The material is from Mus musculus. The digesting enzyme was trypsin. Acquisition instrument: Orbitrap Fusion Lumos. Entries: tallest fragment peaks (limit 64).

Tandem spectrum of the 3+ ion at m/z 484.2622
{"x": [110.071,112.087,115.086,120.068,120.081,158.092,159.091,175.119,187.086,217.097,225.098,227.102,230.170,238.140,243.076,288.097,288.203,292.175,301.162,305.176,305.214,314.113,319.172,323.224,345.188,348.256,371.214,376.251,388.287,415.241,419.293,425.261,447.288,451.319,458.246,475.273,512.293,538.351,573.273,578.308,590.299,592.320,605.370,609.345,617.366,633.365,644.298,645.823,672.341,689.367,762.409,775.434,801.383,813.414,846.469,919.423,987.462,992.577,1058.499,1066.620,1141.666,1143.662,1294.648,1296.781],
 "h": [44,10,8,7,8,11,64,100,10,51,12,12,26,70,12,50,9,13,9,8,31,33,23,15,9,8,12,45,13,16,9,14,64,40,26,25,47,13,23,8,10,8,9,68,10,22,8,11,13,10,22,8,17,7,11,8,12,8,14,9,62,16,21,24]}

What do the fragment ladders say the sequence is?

Since the precursor at m/z 484.2622 has charge 3+, its neutral mass is 1449.765 Da.

y series, C-terminal end first, starting from the mass of water plus a proton (19.018):
y1 175.119: +156.101 = R
y(n) 475.273: +300.154 = an open gap
y(n) 590.299: +115.026 = D
y(n) 689.367: +99.068 = V
Subtracting the last y ion from MH+: 761.41 = an open gap

Beginning at a proton (1.007), read the b ions from the N-terminus:
b1 376.251: +375.244 = A with the terminal +304.21
b2 447.288: +71.037 = A
b3 633.365: +186.077 = W
b4 762.409: +129.044 = E

That gives (tmtpro)-AAWEVD<gap 300.154>R; these steps do not settle the rest.

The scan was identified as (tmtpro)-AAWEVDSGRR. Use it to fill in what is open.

Gap 300.154 -> SGR (300.155)
The peptide's calculated mass is 1449.765 Da.

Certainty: 99%
Marked peaks: y(1) 175.119, y(4) 475.273, y(4)^2 238.140, y(5) 590.299, y(6) 689.367, y(6)^2 345.188, b(1) 376.251, b(2) 447.288, b(3) 633.365, b(4) 762.409, y(1)-NH3 158.092, y(3)-NH3 371.214, y(4)-NH3 458.246, y(5)-NH3 573.273, y(6)-NH3 672.341, y(7)-NH3 801.383, y(8)-NH3 987.462, y(9)-NH3 1058.499, a(1) 348.256, a(2) 419.293, a(3) 605.370, internal SGR 301.162, R-NH3 immonium 112.087, W immonium 159.091, tag ion 305.214